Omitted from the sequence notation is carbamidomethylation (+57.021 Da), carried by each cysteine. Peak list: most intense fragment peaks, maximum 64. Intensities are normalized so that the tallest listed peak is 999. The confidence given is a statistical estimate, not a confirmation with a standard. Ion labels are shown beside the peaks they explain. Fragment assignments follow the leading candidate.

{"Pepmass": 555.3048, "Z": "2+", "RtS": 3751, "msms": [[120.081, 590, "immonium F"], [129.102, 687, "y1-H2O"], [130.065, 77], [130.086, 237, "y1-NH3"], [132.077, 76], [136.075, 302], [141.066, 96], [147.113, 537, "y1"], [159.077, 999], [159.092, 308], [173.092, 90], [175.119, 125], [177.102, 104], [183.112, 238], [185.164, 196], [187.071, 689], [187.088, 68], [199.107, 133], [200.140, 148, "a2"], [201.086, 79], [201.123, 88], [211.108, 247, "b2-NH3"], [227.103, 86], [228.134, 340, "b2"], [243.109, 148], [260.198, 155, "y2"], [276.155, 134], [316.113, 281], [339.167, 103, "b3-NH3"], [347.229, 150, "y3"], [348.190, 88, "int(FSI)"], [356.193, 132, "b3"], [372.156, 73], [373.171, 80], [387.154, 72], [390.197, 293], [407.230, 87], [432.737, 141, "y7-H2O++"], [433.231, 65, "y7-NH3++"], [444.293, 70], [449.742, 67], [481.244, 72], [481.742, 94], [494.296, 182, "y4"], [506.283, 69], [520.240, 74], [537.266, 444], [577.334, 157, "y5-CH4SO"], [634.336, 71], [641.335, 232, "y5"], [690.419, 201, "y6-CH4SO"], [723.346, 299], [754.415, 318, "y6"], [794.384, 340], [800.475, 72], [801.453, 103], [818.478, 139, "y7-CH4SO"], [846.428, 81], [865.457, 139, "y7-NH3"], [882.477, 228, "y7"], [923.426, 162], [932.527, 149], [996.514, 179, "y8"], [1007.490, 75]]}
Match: LNQLM(+15.99)FSIK [99%]
Error: -0.0 ppm; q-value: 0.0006

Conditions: The peptides come from proteins digested with trypsin. Measured on Q Exactive HF.